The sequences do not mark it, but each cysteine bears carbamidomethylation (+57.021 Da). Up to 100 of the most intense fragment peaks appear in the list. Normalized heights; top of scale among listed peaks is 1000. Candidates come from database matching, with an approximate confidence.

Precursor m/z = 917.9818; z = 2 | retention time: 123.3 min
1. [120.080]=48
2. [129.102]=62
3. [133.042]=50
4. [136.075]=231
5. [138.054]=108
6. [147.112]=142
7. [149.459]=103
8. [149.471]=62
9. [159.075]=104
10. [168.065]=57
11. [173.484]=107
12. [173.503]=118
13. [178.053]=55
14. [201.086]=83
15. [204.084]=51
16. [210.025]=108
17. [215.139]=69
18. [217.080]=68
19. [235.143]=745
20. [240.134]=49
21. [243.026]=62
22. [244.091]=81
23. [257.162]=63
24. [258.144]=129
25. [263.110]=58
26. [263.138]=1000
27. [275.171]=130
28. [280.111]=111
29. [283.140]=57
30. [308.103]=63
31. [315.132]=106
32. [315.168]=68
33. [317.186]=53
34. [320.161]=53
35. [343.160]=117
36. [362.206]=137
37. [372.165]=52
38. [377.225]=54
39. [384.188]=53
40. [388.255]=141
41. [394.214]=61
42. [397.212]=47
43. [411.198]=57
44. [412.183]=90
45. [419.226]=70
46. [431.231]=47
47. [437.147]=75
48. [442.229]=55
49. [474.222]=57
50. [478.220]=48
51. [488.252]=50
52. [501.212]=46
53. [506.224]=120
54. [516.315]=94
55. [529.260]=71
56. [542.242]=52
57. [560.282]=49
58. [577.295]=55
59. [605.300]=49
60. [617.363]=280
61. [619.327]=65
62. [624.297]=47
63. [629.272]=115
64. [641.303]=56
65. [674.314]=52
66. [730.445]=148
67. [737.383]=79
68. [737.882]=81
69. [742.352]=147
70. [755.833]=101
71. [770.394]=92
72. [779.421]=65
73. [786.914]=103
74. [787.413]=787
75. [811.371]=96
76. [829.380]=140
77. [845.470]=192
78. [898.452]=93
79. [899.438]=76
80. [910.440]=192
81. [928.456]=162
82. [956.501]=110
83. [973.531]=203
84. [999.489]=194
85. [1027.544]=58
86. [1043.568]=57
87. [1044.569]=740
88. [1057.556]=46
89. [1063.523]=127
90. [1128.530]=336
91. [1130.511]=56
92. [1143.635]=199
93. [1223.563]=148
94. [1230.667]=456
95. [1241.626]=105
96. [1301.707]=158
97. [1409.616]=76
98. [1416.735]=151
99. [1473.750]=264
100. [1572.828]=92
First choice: VYVGN[Deamidated]ASVAQDITQLQK
Match probability: 0.99
Runners-up: -
Mods: deamidation on N5
Calculated mass: 1833.9472 Da
Precursor mass error: +1.0 ppm
Matched intensity: 54%
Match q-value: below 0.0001
Taxon: Mus musculus
Measured neutral mass: 1833.949 Da
Interpreted peaks:
mz,ion
129.102,y1-H2O
136.075,immonium Y
147.112,y1
159.075,int AS
215.139,int IT
235.143,a2
244.091,int QD
257.162,y2-H2O
258.144,y2-NH3
263.138,b2
275.171,y2
315.132,int AQD
320.161,int YVG
343.160,int VGN[Deamidated]A
362.206,b3
388.255,y3
419.226,b4
516.315,y4
577.295,a6
605.300,b6
617.363,y5
674.314,b7-H2O
730.445,y6
737.383,y14++
737.882,y14++ isotope
786.914,y15++
845.470,y7
956.501,y8-NH3
973.531,y8
1027.544,y9-NH3
1044.569,y9
1143.635,y10
1230.667,y11
1301.707,y12
1416.735,y13
1473.750,y14
1572.828,y15

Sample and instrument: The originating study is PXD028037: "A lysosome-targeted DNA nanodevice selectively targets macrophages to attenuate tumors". The origin of the sample is Mus musculus. Digestion protease: trypsin. Data were collected with HCD fragmentation on Orbitrap Fusion Lumos.